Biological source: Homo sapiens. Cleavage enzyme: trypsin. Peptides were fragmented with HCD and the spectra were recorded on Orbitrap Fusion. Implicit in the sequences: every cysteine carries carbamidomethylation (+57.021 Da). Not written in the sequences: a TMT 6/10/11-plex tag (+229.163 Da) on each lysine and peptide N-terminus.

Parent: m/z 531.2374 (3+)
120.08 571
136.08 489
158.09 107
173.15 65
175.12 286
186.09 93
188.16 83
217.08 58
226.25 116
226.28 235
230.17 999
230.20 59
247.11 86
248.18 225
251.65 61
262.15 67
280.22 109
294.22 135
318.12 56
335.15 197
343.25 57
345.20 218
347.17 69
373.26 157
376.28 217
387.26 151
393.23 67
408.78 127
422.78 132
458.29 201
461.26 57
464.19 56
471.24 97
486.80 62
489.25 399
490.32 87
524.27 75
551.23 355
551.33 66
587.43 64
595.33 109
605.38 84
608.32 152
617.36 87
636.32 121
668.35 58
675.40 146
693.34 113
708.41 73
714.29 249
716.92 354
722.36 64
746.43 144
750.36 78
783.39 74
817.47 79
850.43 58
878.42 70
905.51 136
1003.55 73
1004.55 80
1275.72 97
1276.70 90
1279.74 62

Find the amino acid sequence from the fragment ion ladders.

The precursor is at m/z 531.2374, its charge is 3+, and its neutral mass is 1590.690 Da.

y ions, from the C-terminus, starting at water plus a proton (19.018):
y1 175.12: +156.10 = R
y2 335.15: +160.03 = C(+57.02)
y3 464.19: +129.04 = E
y4 551.23: +87.04 = S
y5 714.29: +163.06 = Y
Spacing between the final y ion and MH+: 877.41 = residues not identified by this step

b-ion series, N-terminus onward, starting at 1.007 (a proton):
b1 345.20: +344.19 = perhaps D, after taking off the terminal +229.16
b3 489.25: +144.05 = a gap that may be G + S (this step gives no order)
b4 636.32: +147.07 = F
b5 693.34: +57.02 = G
b6 750.36: +57.02 = G
b7 878.42: +128.06 = Q

Reading, N- to C-terminus: [gap 344.19][gap 144.05]FGGQYSECR (unresolved stretches are given as masses).

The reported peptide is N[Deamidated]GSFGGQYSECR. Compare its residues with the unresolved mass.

- [TMT6plex]-N[Deamidated]: calculated 344.190, observed 344.19
- GS: calculated 144.053, observed 144.05
Total: 1590.694 Da calculated, 1590.690 Da from the precursor.

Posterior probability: 0.99
Fragment matches:
- cleaved tag, 230.17
- Imm-F, 120.08
- Imm-Y, 136.08
- b3+, 489.25
- y4+, 551.23
- y1+, 175.12
- y5+, 714.29
- b1+, 345.20
- y2+, 335.15
- a4+, 608.32
- b4+, 636.32
- b5+, 693.34
- y1-NH3+, 158.09
- b3-H2O+, 471.24
- b6+, 750.36
- b7+, 878.42
- a6+, 722.36
- a7+, 850.43
- a3+, 461.26
- y3+, 464.19
- y2-NH3+, 318.12